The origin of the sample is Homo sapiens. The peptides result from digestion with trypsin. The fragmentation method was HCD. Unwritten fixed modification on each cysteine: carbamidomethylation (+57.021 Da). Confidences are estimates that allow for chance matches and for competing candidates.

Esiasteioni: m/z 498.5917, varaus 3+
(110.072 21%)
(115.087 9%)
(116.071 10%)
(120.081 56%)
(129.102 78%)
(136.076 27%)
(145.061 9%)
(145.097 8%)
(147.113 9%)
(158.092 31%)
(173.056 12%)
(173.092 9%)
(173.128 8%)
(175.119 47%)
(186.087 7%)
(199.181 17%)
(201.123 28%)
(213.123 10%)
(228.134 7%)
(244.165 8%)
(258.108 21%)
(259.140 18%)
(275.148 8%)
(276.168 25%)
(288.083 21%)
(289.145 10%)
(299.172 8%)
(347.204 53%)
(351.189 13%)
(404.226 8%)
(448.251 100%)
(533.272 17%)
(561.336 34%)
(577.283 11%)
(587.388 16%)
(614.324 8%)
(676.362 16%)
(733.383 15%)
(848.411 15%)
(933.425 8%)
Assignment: FKAADLN(deam)GDLTATR - 98%
Formula: C64H104N18O23; Theoretical neutral mass: 1492.7522 Da; Precursor mass error: +0.7 ppm; Matched intensity: 59%; Cleavages seen: 9 of 13; Taxon: Homo sapiens; Neutral mass: 1492.753 Da; Order not shown by the fragments: F1-K2, A4-D5, T11-T13
Labelled peaks: 175.119 -> y1, 448.251 -> y4, 561.336 -> y5, 676.362 -> y6, 733.383 -> y7, 848.411 -> y8, 276.168 -> b2, 347.204 -> b3, 533.272 -> b5, 933.425 -> b9, 158.092 -> y1-NH3, 145.061 -> int. N(deam)G-CO, 145.097 -> int. TA-CO, 173.056 -> int. N(deam)G, 173.092 -> int. TA, 258.108 -> int. AAD, 288.083 -> int. N(deam)GD, 120.081 -> imm. F